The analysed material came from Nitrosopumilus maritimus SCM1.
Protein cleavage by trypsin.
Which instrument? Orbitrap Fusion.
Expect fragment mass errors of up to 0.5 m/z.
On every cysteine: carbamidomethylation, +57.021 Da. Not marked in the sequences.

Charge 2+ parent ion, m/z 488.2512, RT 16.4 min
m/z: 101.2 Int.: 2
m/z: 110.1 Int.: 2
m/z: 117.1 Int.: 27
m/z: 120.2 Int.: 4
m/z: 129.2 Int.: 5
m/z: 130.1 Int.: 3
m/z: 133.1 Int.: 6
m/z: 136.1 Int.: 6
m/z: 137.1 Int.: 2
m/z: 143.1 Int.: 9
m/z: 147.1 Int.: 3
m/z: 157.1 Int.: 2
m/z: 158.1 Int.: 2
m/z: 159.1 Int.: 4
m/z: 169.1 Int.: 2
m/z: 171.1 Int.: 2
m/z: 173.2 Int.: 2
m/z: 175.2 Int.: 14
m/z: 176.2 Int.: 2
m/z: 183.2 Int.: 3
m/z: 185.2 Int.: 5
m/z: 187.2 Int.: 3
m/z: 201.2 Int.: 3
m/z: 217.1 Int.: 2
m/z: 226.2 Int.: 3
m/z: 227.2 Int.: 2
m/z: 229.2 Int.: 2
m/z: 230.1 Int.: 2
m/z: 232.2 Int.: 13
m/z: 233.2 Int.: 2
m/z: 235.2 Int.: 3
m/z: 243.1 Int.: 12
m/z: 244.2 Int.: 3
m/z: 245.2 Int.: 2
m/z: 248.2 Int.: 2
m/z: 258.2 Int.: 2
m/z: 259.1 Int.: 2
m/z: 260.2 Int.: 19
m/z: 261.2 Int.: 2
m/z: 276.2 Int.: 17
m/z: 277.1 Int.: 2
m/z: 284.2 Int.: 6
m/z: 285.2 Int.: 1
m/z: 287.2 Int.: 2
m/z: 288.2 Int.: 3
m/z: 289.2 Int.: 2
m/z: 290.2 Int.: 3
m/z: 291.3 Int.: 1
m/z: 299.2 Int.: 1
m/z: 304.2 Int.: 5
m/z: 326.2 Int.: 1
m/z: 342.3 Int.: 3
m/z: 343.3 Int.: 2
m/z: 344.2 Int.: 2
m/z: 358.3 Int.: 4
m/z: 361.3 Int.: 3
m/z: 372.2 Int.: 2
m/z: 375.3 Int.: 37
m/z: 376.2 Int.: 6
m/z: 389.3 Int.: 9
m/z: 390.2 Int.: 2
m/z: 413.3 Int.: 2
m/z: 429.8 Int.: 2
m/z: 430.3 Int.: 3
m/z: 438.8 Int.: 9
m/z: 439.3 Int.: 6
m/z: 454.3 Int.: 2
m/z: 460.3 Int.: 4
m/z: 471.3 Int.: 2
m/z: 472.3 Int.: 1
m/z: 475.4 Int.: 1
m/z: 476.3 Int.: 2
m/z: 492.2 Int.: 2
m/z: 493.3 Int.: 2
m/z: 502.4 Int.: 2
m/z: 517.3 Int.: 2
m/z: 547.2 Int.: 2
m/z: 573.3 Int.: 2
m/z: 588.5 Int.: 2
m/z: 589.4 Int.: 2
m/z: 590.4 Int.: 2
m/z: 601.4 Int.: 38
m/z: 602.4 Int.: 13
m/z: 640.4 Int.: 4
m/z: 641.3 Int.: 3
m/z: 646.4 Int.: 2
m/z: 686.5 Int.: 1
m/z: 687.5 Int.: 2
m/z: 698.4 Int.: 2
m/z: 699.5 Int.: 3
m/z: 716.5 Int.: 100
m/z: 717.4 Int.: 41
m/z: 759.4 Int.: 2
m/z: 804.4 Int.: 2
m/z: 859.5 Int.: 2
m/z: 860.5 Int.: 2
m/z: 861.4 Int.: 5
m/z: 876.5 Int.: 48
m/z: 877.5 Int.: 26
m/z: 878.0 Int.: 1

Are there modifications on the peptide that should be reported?
No reportable modification.

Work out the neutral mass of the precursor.
974.488 Da, i.e. (m/z − 1.00728) × 2.

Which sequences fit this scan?
  VCDILAER | 99%

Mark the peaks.
158.1	y_1-NH3
175.2	y_1
232.2	a_2
243.1	b_2-NH3
260.2	b_2
287.2	y_2-NH3
304.2	y_2
375.3	y_3
376.2	y_3 13C
438.8	y_7 2+
460.3	a_4
601.4	y_5
602.4	y_5 13C
699.5	y_6-NH3
716.5	y_6
717.4	y_6 13C
876.5	y_7
877.5	y_7 13C

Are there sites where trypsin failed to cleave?
Zero.

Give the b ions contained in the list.
b2.

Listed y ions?
y1, y2, y3, y5, y6 and y7.

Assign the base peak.
The identity of the m/z 716.5 peak is y_6: the last 6 residues (DILAER), charge 1+.